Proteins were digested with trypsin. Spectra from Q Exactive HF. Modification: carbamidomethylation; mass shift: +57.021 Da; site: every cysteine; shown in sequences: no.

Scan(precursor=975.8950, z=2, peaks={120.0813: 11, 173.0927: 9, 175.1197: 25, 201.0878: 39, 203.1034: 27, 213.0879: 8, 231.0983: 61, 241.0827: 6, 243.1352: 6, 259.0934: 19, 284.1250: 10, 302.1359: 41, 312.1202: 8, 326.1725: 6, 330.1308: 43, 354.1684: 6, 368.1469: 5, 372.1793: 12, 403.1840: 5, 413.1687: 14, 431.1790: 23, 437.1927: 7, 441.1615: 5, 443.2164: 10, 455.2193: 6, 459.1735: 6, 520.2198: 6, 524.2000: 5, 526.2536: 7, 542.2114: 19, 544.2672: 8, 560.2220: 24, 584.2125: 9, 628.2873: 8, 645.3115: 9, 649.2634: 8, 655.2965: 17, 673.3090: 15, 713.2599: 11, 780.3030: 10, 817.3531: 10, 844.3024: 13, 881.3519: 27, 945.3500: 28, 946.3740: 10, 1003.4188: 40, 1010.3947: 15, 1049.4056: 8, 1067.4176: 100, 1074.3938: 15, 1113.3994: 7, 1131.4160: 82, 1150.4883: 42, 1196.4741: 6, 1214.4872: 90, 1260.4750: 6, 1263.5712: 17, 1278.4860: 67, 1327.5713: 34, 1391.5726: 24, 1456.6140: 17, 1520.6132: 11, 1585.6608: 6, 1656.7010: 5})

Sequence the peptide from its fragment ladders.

Charge 2+ and m/z 975.8950 put the neutral mass of the precursor at 1949.775 Da.

y series, read from the C-terminus, beginning at water plus a proton (19.018):
y1 175.1197: +156.1019 = R
y 713.2599: +538.1402 = an open gap
y 844.3024: +131.0425 = M
y 945.3500: +101.0476 = T
y 1074.3938: +129.0438 = E
y 1131.4160: +57.0222 = G
y 1278.4860: +147.0700 = F
y 1391.5726: +113.0866 = L/I
y 1520.6132: +129.0406 = E
Taking the last y ion from MH+ leaves 430.17 = an open gap

b-ion ladder, read starting at the N-terminus, from a single proton (1.007):
b2 231.0983: +230.0910 = a gap that fits E + T, or M + V (order open)
b3 302.1359: +71.0376 = A
b4 431.1790: +129.0431 = E
b5 560.2220: +129.0430 = E
b6 673.3090: +113.0870 = L/I

Partial sequence: [230.0910 Da]AEELFGETM[538.1402 Da]R. L is written for L/I.

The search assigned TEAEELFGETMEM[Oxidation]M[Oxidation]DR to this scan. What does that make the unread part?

230.0910 Da is TE, whose residues add up to 230.090.
538.1402 Da is EM[Oxidation]M[Oxidation]D, whose residues add up to 538.140.
Its calculated mass is 1949.769 Da, and the precursor gives 1949.775.

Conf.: 95%
Matched peaks: 175.12 [y1+]; 713.26 [y5+]; 844.30 [y6+]; 945.35 [y7+]; 1074.39 [y8+]; 1131.42 [y9+]; 1278.49 [y10+]; 1391.57 [y11+]; 1520.61 [y12+]; 231.10 [b2+]; 302.14 [b3+]; 431.18 [b4+]; 560.22 [b5+]; 673.31 [b6+]; 520.22 [y4-CH4SO+]; 649.26 [y5-CH4SO+]; 780.30 [y6-CH4SO+]; 881.35 [y7-CH4SO+]; 1010.39 [y8-CH4SO+]; 1067.42 [y9-CH4SO+]; 1113.40 [y9-H2O+]; 1214.49 [y10-CH4SO+]; 1260.48 [y10-H2O+]; 1327.57 [y11-CH4SO+]; 1456.61 [y12-CH4SO+]; 1585.66 [y13-CH4SO+]; 1656.70 [y14-CH4SO+]; 213.09 [b2-H2O+]; 284.13 [b3-H2O+]; 413.17 [b4-H2O+]; 542.21 [b5-H2O+]; 655.30 [b6-H2O+]; 203.10 [a2+]; 403.18 [a4+]; 645.31 [a6+]; 173.09 [internal-EA-CO]; 201.09 [internal-EA]; 241.08 [internal-EE-H2O]; 243.14 [internal-EL]; 259.09 [internal-EE]; 312.12 [internal-EAE-H2O]; 330.13 [internal-EAE]; 354.17 [internal-EEL-H2O]; 372.18 [internal-EEL]; 443.22 [internal-AEEL]; 459.17 [internal-EAEE]; 120.08 [imm(F)]